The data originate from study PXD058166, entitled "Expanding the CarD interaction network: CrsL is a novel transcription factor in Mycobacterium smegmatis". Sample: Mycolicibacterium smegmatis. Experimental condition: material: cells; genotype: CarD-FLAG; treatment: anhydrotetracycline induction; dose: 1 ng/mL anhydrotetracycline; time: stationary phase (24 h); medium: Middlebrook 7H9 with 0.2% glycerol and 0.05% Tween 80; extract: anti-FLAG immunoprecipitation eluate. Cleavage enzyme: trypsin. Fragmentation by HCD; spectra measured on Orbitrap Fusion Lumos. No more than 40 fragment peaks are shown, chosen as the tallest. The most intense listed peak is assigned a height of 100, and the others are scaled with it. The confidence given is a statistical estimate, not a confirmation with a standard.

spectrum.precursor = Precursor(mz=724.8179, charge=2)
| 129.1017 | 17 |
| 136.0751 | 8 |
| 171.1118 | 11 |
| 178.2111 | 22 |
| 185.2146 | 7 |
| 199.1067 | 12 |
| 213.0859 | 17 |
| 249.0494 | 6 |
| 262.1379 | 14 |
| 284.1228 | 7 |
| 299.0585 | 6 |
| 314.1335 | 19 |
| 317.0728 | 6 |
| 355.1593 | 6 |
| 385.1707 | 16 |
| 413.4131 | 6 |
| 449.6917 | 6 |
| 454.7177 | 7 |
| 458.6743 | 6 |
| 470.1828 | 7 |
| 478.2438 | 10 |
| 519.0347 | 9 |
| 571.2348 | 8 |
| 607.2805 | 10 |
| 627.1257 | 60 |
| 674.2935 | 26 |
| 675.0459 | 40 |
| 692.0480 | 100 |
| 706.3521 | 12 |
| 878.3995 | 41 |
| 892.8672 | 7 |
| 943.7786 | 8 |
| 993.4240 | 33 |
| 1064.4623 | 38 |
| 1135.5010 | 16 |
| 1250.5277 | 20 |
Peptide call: TPDAADGDVEAMTR
ID confidence: secure
Formula: C57H93N17O25S; Calculated mass: 1447.6249 Da; Matched intensity: 48%; Protein match: Channel-forming protein (MSMEI_3657, I7GC18); Protein positions: 91-104; Observed mass: 1447.621 Da; Order not shown by the fragments: G7-D8, A11-R14
Explained peaks:
171.1118: a2
199.1067: b2
213.0859: int. PD
284.1228: int. PDA
314.1335: b3
355.1593: int. PDAA
385.1707: b4
470.1828: int. PDAAD
478.2438: y4
571.2348: b6
607.2805: y5
674.2935: y13(2+)
706.3521: y6
878.3995: y8
993.4240: y9
1064.4623: y10
1135.5010: y11
1250.5277: y12